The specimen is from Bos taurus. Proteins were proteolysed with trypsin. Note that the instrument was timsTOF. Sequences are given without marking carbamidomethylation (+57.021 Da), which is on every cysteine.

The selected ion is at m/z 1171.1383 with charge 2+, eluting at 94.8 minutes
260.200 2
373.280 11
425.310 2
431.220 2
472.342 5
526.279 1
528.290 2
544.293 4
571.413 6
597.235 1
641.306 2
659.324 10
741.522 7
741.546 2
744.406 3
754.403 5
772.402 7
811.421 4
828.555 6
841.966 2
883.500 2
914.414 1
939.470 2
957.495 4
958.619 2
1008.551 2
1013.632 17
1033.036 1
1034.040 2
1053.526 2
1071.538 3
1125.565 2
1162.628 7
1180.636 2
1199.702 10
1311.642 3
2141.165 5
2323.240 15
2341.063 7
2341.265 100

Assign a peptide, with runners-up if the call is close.
SLETLDLGQNAWGQSGIVVLLK
Assignment confidence: very strong

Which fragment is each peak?
y2	260.200
y3	373.280
int. IVVL	425.310
b4	431.220
y4	472.342
b5-H2O	526.279
b5	544.293
y5	571.413
b6-H2O	641.306
b6	659.324
y7	741.522
b7-H2O	754.403
b7	772.402
b8-H2O	811.421
y8	828.555
b9-H2O	939.470
b9	957.495
y10	1013.632
b10-H2O	1053.526
b10	1071.538
precursor-NH3^2	1162.628
y11	1199.702
b12-NH3	1311.642
y20	2141.165
precursor	2341.265

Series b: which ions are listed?
b4, b5, b6, b7, b9 and b10.

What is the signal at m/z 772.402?
m/z 772.402 represents b7, namely the first 7 residues (SLETLDL), charge 1+.

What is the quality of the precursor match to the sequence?
Compared with the calculated m/z (1171.1417), the error amounts to -2.9 ppm.